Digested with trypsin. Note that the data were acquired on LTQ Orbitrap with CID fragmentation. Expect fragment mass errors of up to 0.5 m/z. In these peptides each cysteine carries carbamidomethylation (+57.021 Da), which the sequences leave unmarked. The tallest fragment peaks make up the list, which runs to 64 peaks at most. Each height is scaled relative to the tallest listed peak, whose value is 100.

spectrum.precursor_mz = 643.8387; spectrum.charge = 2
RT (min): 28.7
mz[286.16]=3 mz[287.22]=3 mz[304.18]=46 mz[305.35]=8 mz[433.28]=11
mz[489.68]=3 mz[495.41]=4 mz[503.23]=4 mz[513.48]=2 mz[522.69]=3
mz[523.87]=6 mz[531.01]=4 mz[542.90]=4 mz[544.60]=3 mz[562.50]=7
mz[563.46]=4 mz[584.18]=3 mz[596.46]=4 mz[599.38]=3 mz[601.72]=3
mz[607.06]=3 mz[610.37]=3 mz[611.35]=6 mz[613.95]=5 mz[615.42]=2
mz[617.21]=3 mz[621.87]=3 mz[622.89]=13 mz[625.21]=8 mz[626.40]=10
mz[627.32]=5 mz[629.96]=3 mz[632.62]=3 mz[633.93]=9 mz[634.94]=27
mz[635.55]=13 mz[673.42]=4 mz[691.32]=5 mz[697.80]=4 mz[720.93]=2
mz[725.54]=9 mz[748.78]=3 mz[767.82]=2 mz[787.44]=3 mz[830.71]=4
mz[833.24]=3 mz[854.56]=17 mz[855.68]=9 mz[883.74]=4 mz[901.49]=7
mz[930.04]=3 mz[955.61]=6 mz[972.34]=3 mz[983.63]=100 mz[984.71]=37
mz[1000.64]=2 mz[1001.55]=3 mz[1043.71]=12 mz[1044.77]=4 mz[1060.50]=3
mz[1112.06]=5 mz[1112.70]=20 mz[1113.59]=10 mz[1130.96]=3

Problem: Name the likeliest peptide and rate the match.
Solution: LLAAAREEEER (99%)

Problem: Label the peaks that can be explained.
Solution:
| m/z | ion |
|---|---|
| 286.16 | y2-H2O |
| 287.22 | y2-NH3 |
| 304.18 | y2 |
| 433.28 | y3 |
| 562.50 | y4 |
| 596.46 | b6 |
| 634.94 | p-H2O²⁺ |
| 673.42 | y5-H2O |
| 691.32 | y5 |
| 725.54 | b7 |
| 854.56 | b8 |
| 855.68 | b8 iso1 |
| 901.49 | y7-NH3 |
| 983.63 | b9 |
| 984.71 | b9 iso1 |
| 1060.50 | y9 |
| 1112.70 | b10 |
| 1113.59 | b10 iso1 |

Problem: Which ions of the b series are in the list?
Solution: b6, b7, b8, b9 and b10.